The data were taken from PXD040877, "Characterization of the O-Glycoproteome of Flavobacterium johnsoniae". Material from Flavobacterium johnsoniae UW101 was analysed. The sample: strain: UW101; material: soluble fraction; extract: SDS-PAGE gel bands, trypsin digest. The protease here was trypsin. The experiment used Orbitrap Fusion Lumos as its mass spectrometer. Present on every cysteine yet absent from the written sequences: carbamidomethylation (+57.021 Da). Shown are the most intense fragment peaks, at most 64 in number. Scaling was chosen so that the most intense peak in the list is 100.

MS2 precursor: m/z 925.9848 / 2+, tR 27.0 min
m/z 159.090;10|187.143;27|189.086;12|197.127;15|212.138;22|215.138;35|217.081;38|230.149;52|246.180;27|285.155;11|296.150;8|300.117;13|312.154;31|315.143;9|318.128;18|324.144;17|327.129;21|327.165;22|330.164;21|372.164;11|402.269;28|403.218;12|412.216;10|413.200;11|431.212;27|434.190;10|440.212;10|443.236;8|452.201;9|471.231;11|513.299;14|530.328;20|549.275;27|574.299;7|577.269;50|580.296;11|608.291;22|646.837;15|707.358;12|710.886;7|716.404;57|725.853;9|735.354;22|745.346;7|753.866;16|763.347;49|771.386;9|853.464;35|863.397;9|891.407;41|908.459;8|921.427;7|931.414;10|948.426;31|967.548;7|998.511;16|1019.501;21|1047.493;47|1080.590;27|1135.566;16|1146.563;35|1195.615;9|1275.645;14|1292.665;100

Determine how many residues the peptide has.
Length: 16 residues.

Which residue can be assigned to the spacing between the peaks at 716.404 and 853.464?
The gap equals 137.060 and corresponds to histidine (H), which has a residue mass of 137.059.

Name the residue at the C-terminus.
Lysine (K)

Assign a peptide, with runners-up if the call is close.
LTDTKPDNIHWQGVVK [firm]

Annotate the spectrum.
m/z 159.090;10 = imm(W)|187.143;27 = a2+|189.086;12 = int. TD-CO|197.127;15 = b2-H2O+|212.138;22 = int. TK-H2O|215.138;35 = b2+|217.081;38 = int. TD|230.149;52 = int. TK|246.180;27 = y2+|285.155;11 = int. QGV|296.150;8 = int. HW-CO|300.117;13 = int. TDT-H2O|312.154;31 = b3-H2O+|315.143;9 = int. WQ|318.128;18 = int. TDT|324.144;17 = int. HW|327.129;21 = int. PDN|327.165;22 = unassigned|330.164;21 = b3+|372.164;11 = int. WQG|402.269;28 = y4+|403.218;12 = a4+|412.216;10 = unassigned|413.200;11 = b4-H2O+|431.212;27 = b4+|434.190;10 = unassigned|440.212;10 = int. PDNI|443.236;8 = unassigned|452.201;9 = int. HWQ|471.231;11 = int. WQGV|513.299;14 = y5-NH3+|530.328;20 = y5+|549.275;27 = unassigned|574.299;7 = unassigned|577.269;50 = int. PDNIH|580.296;11 = unassigned|608.291;22 = unassigned|646.837;15 = y11++|707.358;12 = unassigned|710.886;7 = y12++|716.404;57 = y6+|725.853;9 = unassigned|735.354;22 = unassigned|745.346;7 = b13-NH3++|753.866;16 = b13++|763.347;49 = int. PDNIHW|771.386;9 = b7+|853.464;35 = y7+|863.397;9 = unassigned|891.407;41 = unassigned|908.459;8 = unassigned|921.427;7 = unassigned|931.414;10 = unassigned|948.426;31 = unassigned|967.548;7 = unassigned|998.511;16 = b9+|1019.501;21 = unassigned|1047.493;47 = unassigned|1080.590;27 = y9+|1135.566;16 = b10+|1146.563;35 = unassigned|1195.615;9 = y10+|1275.645;14 = y11-NH3+|1292.665;100 = y11+

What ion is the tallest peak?
For m/z 1292.665, the assignment is y11+: the last 11 residues (PDNIHWQGVVK), charge 1+.

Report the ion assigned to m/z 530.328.
m/z 530.328 corresponds to y5+, i.e. the last 5 residues (QGVVK), charge 1+.